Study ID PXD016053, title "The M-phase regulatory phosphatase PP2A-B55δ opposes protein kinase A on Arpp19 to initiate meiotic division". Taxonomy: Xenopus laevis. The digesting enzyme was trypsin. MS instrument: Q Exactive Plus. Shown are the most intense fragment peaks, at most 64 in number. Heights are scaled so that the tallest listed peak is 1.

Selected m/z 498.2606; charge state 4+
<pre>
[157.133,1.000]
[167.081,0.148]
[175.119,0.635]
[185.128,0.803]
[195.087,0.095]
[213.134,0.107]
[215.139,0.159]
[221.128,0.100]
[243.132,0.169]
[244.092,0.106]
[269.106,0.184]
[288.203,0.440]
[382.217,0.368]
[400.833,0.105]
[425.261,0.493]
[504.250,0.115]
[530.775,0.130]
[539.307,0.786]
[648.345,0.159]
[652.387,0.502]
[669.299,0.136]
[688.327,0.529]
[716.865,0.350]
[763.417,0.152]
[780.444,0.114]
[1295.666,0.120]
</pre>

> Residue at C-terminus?
R, arginine.

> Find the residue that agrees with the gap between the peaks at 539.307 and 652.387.
The gap amounts to 113.080; the matching residue is leucine or isoleucine (L/I) at residue mass 113.084.

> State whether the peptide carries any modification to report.
No, none to report.

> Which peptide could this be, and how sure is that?
- IAIEMHGTLEDQLNHLR [firm]

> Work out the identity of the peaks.
| m/z | ion |
|---|---|
| 175.119 | y1+ |
| 288.203 | y2+ |
| 425.261 | y3+ |
| 213.134 | y3++ |
| 539.307 | y4+ |
| 652.387 | y5+ |
| 780.444 | y6+ |
| 1295.666 | y11+ |
| 648.345 | y11++ |
| 716.865 | y12++ |
| 185.128 | b2+ |
| 763.417 | y6-NH3+ |
| 382.217 | y6-NH3++ |
| 504.250 | y8-NH3++ |
| 157.133 | a2+ |
| 195.087 | int(HG) |
| 215.139 | int(TL) |
| 243.132 | int(IE) |
| 244.092 | int(DQ) |
| 269.106 | int(MH) |

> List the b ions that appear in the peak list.
b2.

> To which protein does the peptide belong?
Uncharacterized protein LOC431885 isoform X1 (actn1.S, A0A8J0TMH9), residues 654 to 670; it is shared, with other genes numbering 3.